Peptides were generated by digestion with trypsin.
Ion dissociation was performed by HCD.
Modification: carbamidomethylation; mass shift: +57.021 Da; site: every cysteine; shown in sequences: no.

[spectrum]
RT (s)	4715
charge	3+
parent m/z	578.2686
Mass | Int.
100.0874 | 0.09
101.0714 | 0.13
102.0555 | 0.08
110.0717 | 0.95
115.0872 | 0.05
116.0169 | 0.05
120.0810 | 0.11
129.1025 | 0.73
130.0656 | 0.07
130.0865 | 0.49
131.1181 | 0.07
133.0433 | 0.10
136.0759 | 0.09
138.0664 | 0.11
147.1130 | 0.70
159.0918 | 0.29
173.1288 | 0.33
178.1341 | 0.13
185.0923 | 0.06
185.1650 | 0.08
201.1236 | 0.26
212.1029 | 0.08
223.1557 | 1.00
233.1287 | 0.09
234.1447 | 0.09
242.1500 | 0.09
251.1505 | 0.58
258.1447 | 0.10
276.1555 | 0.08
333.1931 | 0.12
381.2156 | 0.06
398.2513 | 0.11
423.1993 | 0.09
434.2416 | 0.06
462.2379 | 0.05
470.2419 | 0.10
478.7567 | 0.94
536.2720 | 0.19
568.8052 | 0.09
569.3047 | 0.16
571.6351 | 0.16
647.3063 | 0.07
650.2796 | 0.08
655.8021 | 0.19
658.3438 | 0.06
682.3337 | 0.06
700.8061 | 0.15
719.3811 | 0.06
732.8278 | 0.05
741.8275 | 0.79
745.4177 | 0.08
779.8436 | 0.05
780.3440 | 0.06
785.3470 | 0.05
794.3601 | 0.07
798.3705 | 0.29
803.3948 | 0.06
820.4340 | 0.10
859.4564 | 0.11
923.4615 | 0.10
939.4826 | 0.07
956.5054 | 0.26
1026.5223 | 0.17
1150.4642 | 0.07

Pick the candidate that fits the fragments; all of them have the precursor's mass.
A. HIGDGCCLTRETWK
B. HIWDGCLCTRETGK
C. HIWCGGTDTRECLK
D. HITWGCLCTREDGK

Select A (HIGDGCCLTRETWK). The number of matched b and y ions is 13 for A, 5 for B, 4 for C and 4 for D.

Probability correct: 0.99
Fragment annotation: 102.0555 is Imm-E; 110.0717 is Imm-H; 129.1025 is y(1)-H2O; 130.0865 is y(1)-NH3; 133.0433 is Imm-C(cam); 147.1130 is y(1); 159.0918 is Imm-W; 212.1029 is b(4)++; 223.1557 is a(2); 251.1505 is b(2); 333.1931 is y(2); 423.1993 is b(4); 434.2416 is y(3); 650.2796 is b(11)++; 655.8021 is y(10)++; 700.8061 is b(12)++; 719.3811 is y(5); 732.8278 is y(12)-H2O++; 741.8275 is y(12)++; 798.3705 is y(13)++; 820.4340 is y(6)